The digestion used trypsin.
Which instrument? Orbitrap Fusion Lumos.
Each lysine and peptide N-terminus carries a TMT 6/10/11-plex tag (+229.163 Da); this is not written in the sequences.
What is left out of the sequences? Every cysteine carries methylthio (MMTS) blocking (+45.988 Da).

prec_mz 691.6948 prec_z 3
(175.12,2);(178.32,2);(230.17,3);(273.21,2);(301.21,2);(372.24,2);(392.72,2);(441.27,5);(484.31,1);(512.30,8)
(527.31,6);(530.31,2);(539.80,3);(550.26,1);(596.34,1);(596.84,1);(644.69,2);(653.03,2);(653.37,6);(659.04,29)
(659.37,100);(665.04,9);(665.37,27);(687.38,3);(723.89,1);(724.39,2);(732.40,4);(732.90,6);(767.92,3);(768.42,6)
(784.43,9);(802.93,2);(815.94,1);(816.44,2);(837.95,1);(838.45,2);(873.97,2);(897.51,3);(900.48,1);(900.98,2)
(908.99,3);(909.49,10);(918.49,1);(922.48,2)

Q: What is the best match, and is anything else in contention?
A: AAS[Phospho]APPTDRLPPASSLGR
Conf.: high
Lower-ranked matches: none close

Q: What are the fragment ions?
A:
- y1, 175.12
- intact tag, 230.17
- a1, 273.21
- b1, 301.21
- b2, 372.24
- y8(2+), 392.72
- b3-H3PO4, 441.27
- b4-H3PO4, 512.30
- y10(2+), 527.31
- b9-H3PO4(2+), 539.80
- b10-H3PO4(2+), 596.34
- b10-H3PO4(2+) M+1, 596.84
- prec-H3PO4(3+), 659.04
- y7, 687.38
- y14-NH3(2+), 723.89
- y14-NH3(2+) M+1, 724.39
- y14(2+), 732.40
- y14(2+) M+1, 732.90
- y15(2+), 767.92
- y15(2+) M+1, 768.42
- y8, 784.43
- b15-H3PO4(2+), 815.94
- b15-H3PO4(2+) M+1, 816.44
- y17-H3PO4(2+), 837.95
- y9, 897.51
- b8-H3PO4, 922.48

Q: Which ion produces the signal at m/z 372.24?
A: The peak at m/z 372.24 is the ion b2, which here means the first 2 residues (AA), charge 1+.